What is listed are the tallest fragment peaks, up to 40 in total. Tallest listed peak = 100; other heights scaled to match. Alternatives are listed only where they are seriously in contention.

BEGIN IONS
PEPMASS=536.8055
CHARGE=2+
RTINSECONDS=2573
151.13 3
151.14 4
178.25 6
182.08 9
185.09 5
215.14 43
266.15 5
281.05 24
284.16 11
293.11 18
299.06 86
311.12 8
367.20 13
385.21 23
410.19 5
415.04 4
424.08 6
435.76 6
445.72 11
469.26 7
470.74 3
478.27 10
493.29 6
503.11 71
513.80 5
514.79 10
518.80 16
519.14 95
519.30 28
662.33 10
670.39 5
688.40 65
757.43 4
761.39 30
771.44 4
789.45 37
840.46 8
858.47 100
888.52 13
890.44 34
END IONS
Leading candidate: SPVTPKFTPV [99%]
Modifications: none | Explained intensity: 43% | Backbone bonds with an ion: 7 of 9 | Source protein: Zyxin (ZYX, Q15942) | Location: 267-276 | Species: Homo sapiens | Precursor neutral mass: 1071.596 Da | Residues the ladder does not order: P5-F7
Assignments:
ion	m/z
b2	185.09
y2	215.14
b3-18	266.15
b3	284.16
b4-18	367.20
b4	385.21
y8-18^2+	435.76
b9-18^2+	469.26
b9^2+	478.27
y9^2+	493.29
y6-18	670.39
y6	688.40
b7	757.43
y7-18	771.44
y7	789.45
b8-18	840.46
b8	858.47
y8	888.52

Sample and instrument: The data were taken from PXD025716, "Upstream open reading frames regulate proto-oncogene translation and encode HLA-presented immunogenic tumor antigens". Sample species: Homo sapiens. Enzyme: none (no digestion step). Dissociation method: CID.